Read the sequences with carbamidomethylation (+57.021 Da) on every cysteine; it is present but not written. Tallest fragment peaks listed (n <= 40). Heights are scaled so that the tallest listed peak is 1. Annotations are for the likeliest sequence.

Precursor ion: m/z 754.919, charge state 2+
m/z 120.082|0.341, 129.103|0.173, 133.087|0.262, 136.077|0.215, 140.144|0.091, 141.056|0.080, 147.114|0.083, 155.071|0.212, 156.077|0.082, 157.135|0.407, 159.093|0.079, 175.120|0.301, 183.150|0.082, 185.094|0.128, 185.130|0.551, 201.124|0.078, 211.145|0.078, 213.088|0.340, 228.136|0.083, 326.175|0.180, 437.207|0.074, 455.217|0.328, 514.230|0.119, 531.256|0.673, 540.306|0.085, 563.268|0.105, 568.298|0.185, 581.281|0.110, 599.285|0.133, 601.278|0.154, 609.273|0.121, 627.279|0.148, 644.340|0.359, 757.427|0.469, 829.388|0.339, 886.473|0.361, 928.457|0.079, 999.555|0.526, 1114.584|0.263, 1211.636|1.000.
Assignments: 157.135 [a2] | 175.120 [y1] | 183.150 [int. LP-28] | 185.094 [int. PS] | 185.130 [b2] | 211.145 [int. LP] | 213.088 [int. PD] | 326.175 [int. LPD] | 455.217 [int. PDLE] | 514.230 [y5-17] | 531.256 [y5] | 568.298 [int. PDLEI] | 644.340 [y6] | 757.427 [y7] | 886.473 [y8] | 999.555 [y9] | 1114.584 [y10] | 1211.636 [y11]
Call: ALLPDLEILPSGDR
Estimated probability: 0.99
Alternative assignments: none close
Modified residues: none
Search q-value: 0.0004
Species: Homo sapiens
Neutral mass: 1507.823 Da
Termini: one end was not made by the enzyme
Order taken from the database: A1-L2, P10-D13

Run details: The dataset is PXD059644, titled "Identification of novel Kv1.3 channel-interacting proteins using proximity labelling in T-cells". The sample was sourced from Homo sapiens. Sample conditions: strain: Jurkat clone E6-1; material: cells; medium: RPMI-1640 with 10% FBS. Cleaved with trypsin. Instrument | Q Exactive. Fragments with a clear isotope pattern were recalculated as singly charged ions.